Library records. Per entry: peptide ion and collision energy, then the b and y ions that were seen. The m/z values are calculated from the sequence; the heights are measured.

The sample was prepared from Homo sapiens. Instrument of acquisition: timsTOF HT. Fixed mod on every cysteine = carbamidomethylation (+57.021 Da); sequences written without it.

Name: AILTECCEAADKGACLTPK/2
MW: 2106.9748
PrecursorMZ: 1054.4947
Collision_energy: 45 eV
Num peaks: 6
689.37 641 y6
989.51 925 y9
1048.44 592 b9
1060.55 654 y10
1119.48 950 b10
1131.58 999 y11

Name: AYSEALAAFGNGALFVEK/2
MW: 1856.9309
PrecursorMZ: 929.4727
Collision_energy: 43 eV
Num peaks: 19
322.14 870 b3
375.22 174 y3
451.18 522 b4
522.22 780 b5
522.29 361 y4
635.30 450 b6
635.38 308 y5
706.34 241 b7
706.41 352 y6
763.43 187 y7
777.38 433 b8
877.48 326 y8
924.45 410 b9
934.50 326 y9
1081.57 500 y10
1152.53 214 b12
1152.60 999 y11
1223.64 468 y12
1336.73 232 y13

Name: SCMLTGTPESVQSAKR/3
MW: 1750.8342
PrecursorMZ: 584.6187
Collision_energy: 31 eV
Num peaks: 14
248.07 468 b2
452.75 527 y8++
461.28 484 y4
492.19 328 b4
501.27 437 y9++
551.80 999 y10++
580.31 336 y11++
589.34 250 y5
630.83 312 y12++
687.37 390 y13++
752.89 406 y14++
775.44 219 y7
904.48 258 y8
1001.54 199 y9

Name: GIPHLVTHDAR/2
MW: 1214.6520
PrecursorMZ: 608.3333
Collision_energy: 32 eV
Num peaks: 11
361.18 315 y3
498.24 463 y4
518.31 415 b5
599.29 268 y5
617.38 494 b6
698.36 720 y6
718.42 189 b7
811.44 999 y7
948.50 352 y8
970.51 394 b9
1045.55 373 y9

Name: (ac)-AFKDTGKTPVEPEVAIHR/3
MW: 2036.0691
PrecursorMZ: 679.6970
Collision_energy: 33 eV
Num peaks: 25
411.24 929 y7++
425.26 497 y3
446.23 394 b8++
475.76 475 y8++
494.76 697 b9++
496.30 691 y4
504.25 524 b4
573.82 513 y10++
595.37 481 y5
605.29 486 b5
608.81 572 b11++
624.34 432 y11++
662.31 292 b6
724.41 146 y6
771.40 540 b14++
790.41 427 b7
821.46 999 y7
824.94 691 y15++
891.46 167 b8
931.99 383 b17++
950.51 540 y8
1049.57 491 y9
1087.58 248 b10
1146.63 248 y10
1216.62 432 b11